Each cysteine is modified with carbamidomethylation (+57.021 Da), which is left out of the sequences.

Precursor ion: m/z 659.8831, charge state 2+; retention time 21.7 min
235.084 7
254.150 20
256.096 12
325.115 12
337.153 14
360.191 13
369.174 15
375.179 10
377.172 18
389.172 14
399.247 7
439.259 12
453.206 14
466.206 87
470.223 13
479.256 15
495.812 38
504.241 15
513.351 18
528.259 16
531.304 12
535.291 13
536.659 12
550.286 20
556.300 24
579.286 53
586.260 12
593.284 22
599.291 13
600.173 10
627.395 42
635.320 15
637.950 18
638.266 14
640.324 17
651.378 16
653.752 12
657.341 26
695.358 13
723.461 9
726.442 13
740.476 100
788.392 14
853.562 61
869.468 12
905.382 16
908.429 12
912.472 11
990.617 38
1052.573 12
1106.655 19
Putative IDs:
1. NVDHILNKPIR (prob. 0.99)
PTMs: none
Chemical formula: C58H99N19O16
Mass error: -0.1 ppm
Bond coverage: 5 of 10
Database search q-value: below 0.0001
Protein's organism: Arabidopsis thaliana
Measured neutral mass: 1317.752 Da
Order taken from the database: N1-D3, K8-R11
Peak assignments: 466.206 (b4); 495.812 (y8++); 513.351 (y4); 579.286 (b5); 627.395 (y5); 651.378 (precursor-NH3++); 723.461 (y6-NH3); 740.476 (y6); 788.392 (b7-H2O); 853.562 (y7); 990.617 (y8)

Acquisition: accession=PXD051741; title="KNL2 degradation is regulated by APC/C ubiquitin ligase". Sample from Arabidopsis thaliana. The study asks how the kinetochore protein KNL2 is degraded in Arabidopsis and tests the role of the APC/C ubiquitin ligase. Tagged KNL2 was affinity-purified from Arabidopsis suspension cells, and the co-purified proteins were identified by gel-based LC-MS/MS to find interaction partners, including ubiquitin-pathway proteins. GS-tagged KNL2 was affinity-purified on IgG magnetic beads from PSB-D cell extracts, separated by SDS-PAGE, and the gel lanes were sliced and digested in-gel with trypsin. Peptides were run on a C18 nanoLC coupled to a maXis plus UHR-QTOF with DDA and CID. Recorded for this sample: extract: IgG bead affinity purification, in-gel tryptic digest. Protein digestion was performed with trypsin. The experiment used maXis as its mass spectrometer.